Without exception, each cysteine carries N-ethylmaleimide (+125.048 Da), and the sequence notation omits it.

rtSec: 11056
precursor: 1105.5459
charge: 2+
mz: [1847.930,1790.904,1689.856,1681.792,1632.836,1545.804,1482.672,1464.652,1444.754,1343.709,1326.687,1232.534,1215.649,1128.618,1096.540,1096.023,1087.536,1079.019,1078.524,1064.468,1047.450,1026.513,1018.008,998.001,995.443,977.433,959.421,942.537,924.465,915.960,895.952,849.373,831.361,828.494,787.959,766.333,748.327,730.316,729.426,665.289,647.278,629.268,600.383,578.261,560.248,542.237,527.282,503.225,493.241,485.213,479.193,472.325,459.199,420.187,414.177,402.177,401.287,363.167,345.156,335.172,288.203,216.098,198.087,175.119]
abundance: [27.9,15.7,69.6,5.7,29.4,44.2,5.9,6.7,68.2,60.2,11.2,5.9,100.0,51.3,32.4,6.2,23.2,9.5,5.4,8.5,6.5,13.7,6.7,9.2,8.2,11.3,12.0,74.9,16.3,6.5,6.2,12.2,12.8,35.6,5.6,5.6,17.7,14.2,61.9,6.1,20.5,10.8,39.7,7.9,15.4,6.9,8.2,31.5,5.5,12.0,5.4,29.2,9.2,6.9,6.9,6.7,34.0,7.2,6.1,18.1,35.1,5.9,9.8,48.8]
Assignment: GTGFGTGSTTQSWNVEQALLR
Posterior probability: 99%
Mods: none | Elemental formula: C95H148N28O33 | Precursor error: +0.4 ppm | Explained intensity: 87% | Backbone bonds with an ion: 19 of 20 | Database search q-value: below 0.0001 | Precursor neutral mass: 2209.077 Da | Order not fixed by the main ion series: G1-T2
Peak annotations:
175.12 y_1
198.09 b_3-H2O
216.10 b_3
288.20 y_2
335.17 a_4
345.16 b_4-H2O
363.17 b_4
401.29 y_3
402.18 b_5-H2O
420.19 b_5
472.33 y_4
503.23 b_6-H2O
560.25 b_7-H2O
578.26 b_7
600.38 y_5
647.28 b_8-H2O
665.29 b_8
729.43 y_6
748.33 b_9-H2O
766.33 b_9
828.49 y_7
849.37 b_10-H2O
895.95 y_16++
915.96 y_17-NH3++
924.47 y_17++
942.54 y_8
977.43 b_11-H2O
995.44 b_11
998.00 y_18++
1018.01 y_19-NH3++
1026.51 y_19++
1064.47 b_12-H2O
1096.54 prec-H2O++
1128.62 y_9
1215.65 y_10
1326.69 y_11-NH3
1343.71 y_11
1444.75 y_12
1464.65 b_15-NH3
1545.80 y_13
1632.84 y_14
1689.86 y_15
1790.90 y_16
1847.93 y_17

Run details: Sampled organism(s): Drosophila melanogaster. Sample conditions: strain: S2R+; material: cells; genotype: control knockdown (lacZ dsRNA). Digested with trypsin. Instrument: Q Exactive Plus (fragmentation by HCD).